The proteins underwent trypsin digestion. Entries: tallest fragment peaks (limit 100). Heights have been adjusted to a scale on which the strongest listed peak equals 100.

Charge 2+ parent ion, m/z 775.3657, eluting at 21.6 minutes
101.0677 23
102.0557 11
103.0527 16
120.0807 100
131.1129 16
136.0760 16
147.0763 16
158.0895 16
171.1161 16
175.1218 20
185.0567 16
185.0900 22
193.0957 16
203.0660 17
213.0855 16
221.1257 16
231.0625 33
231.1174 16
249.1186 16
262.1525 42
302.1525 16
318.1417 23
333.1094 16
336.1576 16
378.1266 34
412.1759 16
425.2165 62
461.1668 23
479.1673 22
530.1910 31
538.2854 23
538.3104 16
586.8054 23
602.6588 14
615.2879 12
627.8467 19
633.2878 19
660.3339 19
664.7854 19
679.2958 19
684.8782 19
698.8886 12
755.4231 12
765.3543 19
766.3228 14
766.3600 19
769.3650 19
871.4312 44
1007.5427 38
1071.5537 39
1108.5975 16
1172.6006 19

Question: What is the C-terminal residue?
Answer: Arginine, written R.

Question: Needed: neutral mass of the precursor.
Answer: 1548.717 Da, obtained as 2 × (m/z − 1.00728).

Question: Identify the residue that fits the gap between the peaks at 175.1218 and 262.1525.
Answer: With a residue mass of 87.0320, serine (S) matches the gap of 87.0307.

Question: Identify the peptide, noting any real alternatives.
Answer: {"DDFTSLSM(+15.99)VLYSR": "99%"}

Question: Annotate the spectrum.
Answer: imm(F) at 120.0807; imm(Y) at 136.0760; y1-NH3 at 158.0895; y1 at 175.1218; a2 at 203.0660; b2 at 231.0625; y2 at 262.1525; int(FTS) at 336.1576; b3 at 378.1266; y3 at 425.2165; b4-H2O at 461.1668; y10++ at 586.8054; y11++ at 660.3339; b6 at 679.2958; b7 at 766.3228; prec-H2O++ at 766.3600; y7 at 871.4312; y9 at 1071.5537; y10-CH4SO at 1108.5975; y10 at 1172.6006

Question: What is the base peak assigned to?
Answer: The signal at m/z 120.0807 is annotated imm(F): the immonium ion of phenylalanine.